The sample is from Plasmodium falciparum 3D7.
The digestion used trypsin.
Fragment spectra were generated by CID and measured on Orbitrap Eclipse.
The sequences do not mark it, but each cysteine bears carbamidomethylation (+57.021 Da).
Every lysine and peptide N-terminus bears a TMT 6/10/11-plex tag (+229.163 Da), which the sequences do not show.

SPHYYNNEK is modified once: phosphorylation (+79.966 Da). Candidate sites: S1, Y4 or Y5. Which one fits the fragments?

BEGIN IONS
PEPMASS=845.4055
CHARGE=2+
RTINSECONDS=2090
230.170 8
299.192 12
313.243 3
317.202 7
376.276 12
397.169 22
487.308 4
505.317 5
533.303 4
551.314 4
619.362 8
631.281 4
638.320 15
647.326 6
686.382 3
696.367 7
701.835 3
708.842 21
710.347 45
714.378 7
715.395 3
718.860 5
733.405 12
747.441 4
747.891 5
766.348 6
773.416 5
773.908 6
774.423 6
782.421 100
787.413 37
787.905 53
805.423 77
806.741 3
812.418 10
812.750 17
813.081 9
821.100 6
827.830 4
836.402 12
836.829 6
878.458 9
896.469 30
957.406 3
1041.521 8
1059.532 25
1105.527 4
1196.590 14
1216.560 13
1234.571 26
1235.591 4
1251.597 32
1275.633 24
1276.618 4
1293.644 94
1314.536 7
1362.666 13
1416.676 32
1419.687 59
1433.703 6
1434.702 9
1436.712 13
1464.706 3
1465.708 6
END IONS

It is S1, and not Y4, that fits b(1) at 397.169, y(6) at 1059.532 and y(8) at 1293.644. Evidence: y(5) at 896.469, y(6) at 1059.532 and y(8) at 1293.644. Fits S1. Does not fit Y5. The modified site is S1, giving S[+79.9663]PHYYNNEK.

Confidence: 99%
Peak annotations:
230.170 whole tag
376.276 y(1)
397.169 b(1)
487.308 y(2)-H2O
505.317 y(2)
533.303 b(3)-H3PO4
619.362 y(3)
631.281 b(3)
638.320 y(8)-H2O 2+
647.326 y(8) 2+
696.367 b(4)-H3PO4
715.395 y(4)-H2O
733.405 y(4)
836.402 precursor-H2O 2+
878.458 y(5)-H2O
896.469 y(5)
957.406 b(5)
1041.521 y(6)-H2O
1059.532 y(6)
1196.590 y(7)
1216.560 b(8)-H3PO4
1275.633 y(8)-H2O
1276.618 y(8)-NH3
1293.644 y(8)
1314.536 b(8)